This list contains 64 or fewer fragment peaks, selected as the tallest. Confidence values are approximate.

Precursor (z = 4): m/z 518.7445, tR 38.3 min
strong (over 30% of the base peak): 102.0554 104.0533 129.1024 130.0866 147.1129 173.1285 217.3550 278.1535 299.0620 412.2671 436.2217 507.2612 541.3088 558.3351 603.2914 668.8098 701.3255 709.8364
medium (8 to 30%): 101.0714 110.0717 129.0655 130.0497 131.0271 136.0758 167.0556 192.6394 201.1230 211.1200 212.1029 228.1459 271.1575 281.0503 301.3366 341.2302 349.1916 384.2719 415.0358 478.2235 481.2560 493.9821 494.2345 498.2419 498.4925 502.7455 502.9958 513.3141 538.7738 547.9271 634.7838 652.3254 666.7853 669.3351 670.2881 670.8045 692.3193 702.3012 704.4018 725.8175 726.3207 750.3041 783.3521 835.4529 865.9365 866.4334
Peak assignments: {"y1+ +K": 147.1129, "y2+ +M": 278.1535, "y3+ +A": 349.1916, "y4+ +S": 436.2217, "y5+ +A": 507.2612, "y11++": 666.7853, "y12++ +A": 702.3012, "b2+ +AR": 228.1459, "b3+ +L": 341.2302, "b4+ +A": 412.2671, "b5+ +E": 541.3088, "b5++": 271.1575, "b11++": 652.3254, "b12++ +D": 709.8364, "b13++ +M[Oxidation]": 783.3521, "y1-H2O+": 129.1024, "y1-NH3+": 130.0866, "y11-CH4SO++": 634.7838, "b2-NH3+": 211.1200, "b12-NH3++": 701.3255, "a4+": 384.2719, "a5+": 513.3141, "prec-CH4SO++++": 502.7455, "imm Q": 101.0714, "imm E": 102.0554, "imm M": 104.0533, "imm Y": 136.0758, "prec-CH4SO++++ 13C": 502.9958}
Likeliest peptide: ARLAEQAERYDDM[Oxidation]ASAMK
Reliability: 99%
Modified residues: oxidation on M13; Elemental formula: C84H138N26O31S2; Precursor error: +1.3 ppm; Share of listed intensity explained: 57%; Source protein: 14-3-3 protein eta (Ywhah, P68510); Neutral mass: 2070.949 Da

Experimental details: Material from Mus musculus was analysed. The sample: strain: C57BL/10J; extract: SDS lysate, MED FASP LysC and trypsin digest. Proteins were subjected to digestion with trypsin. Which instrument and fragmentation? Q Exactive HF and HCD.